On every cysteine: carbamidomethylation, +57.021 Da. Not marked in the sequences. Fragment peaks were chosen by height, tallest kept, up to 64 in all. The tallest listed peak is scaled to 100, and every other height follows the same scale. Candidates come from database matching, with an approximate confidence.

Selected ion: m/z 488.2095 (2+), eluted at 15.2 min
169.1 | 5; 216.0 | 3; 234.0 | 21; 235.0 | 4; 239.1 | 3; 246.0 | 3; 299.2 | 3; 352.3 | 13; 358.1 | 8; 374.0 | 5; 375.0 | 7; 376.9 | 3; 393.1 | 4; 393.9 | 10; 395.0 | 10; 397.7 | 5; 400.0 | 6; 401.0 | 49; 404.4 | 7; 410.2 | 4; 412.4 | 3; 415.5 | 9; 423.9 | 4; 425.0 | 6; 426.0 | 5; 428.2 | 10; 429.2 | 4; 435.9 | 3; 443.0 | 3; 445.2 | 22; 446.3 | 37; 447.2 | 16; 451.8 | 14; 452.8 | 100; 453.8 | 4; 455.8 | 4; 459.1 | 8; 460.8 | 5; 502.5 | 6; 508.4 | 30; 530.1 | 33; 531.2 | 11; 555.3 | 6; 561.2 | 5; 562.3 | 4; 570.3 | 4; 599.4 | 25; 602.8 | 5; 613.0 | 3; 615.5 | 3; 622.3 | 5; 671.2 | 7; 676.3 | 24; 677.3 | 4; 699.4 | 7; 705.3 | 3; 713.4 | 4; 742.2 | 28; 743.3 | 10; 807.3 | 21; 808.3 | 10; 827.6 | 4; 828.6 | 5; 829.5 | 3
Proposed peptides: {"APMDDPDSK": "very strong, 99%"}
Chemical formula: C39H62N10O17S | Theoretical neutral mass: 974.4015 Da | Mass error: +3.0 ppm | Bond coverage: 6 of 8 | Protein: Matrix-remodeling-associated protein 5 (MXRA5, Q9NR99) | Protein positions: 523-531 | Organism: Homo sapiens | Order taken from the database: P6-D7, S8-K9
Marked peaks:
* 234.0 = y2
* 446.3 = y4
* 561.2 = y5
* 676.3 = y6
* 807.3 = y7
* 452.8 = y8^2
* 169.1 = b2
* 530.1 = b5
* 742.2 = b7
* 428.2 = y4-H2O
* 531.2 = b5+i
* 677.3 = y6+i
* 743.3 = b7+i
* 808.3 = y7+i

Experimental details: Sample source (organism): Homo sapiens. Protease: trypsin. Recorded on LTQ Orbitrap Velos. Fragments were measured at unit resolution, so match them within 0.5 m/z.